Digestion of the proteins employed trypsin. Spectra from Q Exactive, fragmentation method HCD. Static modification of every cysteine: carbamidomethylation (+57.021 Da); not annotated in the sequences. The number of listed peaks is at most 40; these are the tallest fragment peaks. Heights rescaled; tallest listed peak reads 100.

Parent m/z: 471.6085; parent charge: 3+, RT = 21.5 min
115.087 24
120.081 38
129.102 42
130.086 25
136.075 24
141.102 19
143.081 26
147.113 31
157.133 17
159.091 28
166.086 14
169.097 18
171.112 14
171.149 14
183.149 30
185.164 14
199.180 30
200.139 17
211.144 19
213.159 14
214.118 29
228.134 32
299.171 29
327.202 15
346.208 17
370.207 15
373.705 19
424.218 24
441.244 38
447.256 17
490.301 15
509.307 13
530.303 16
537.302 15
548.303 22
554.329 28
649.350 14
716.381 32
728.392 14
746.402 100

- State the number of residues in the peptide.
  15 amino acid residues.

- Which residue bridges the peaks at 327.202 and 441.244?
  The match is asparagine (N): gap 114.042, residue mass 114.043.

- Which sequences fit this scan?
  AAALNIIPTTTGAAK (0.99)

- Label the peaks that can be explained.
  115.087  a2
129.102  y1-H2O
130.086  y1-NH3
143.081  b2
147.113  y1
183.149  internal-IP-CO
200.139  y2-H2O
211.144  internal-IP
214.118  b3
228.134  internal-LN
299.171  internal-ALN
327.202  b4
346.208  y4
370.207  internal-AALN
373.705  y8^2
424.218  b5-NH3
441.244  b5
447.256  y5
537.302  b6-NH3
548.303  y6
554.329  b6
649.350  y7
728.392  y8-H2O
746.402  y8

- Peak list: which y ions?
  y1, y4, y5, y6, y7 and y8.

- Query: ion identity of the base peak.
  m/z 746.402, ion y8, the last 8 residues (PTTTGAAK), charge 1+.

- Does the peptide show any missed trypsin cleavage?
  No missed cleavages.

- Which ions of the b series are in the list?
  b2, b3, b4, b5 and b6.